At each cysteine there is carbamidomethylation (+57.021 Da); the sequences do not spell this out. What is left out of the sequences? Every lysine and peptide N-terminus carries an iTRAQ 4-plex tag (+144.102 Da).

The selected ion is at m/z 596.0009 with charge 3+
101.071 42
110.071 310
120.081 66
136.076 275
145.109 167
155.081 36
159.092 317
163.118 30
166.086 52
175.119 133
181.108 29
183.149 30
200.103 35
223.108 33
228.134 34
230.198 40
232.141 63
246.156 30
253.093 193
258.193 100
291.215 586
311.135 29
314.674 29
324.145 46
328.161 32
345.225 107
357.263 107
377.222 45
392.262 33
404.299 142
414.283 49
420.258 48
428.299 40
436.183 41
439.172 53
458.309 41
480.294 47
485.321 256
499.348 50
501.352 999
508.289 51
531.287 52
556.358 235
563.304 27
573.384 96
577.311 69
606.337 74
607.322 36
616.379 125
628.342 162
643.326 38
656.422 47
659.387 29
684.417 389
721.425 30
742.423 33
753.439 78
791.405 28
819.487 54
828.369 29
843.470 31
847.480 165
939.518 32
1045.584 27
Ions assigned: 101.071 [imm Q], 110.071 [imm H], 136.076 [imm Y], 145.109 [cleaved tag], 159.092 [imm W], 200.103 [internal-QA], 228.134 [internal-VQ], 230.198 [a1], 253.093 [internal-HD], 258.193 [b1], 291.215 [y1], 324.145 [internal-WH], 328.161 [internal-QAQ], 357.263 [b2], 377.222 [y5++], 404.299 [y2], 439.172 [internal-WHD], 485.321 [b3], 501.352 [y3], 556.358 [b4], 616.379 [y4], 643.326 [b9++], 656.422 [a5], 684.417 [b5], 753.439 [y5], 819.487 [a6], 847.480 [b6], 939.518 [y6]
Best match: LVQAQYWHDPIK
Confidence: 99%
Alternatives: none
PTMs: only the fixed ones
Molecular formula: C79[13C]6H128N20[15N]2O20
Calculated monoisotopic mass: 1784.9817 Da
Precursor error: -0.5 ppm
Intensity explained: 73%
Bond coverage: 11 of 11
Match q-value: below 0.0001
Residues the ladder does not order: none

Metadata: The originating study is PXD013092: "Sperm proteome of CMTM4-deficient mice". Species of origin: Mus musculus. Digestion enzyme: trypsin. What were the spectra measured on? Q Exactive.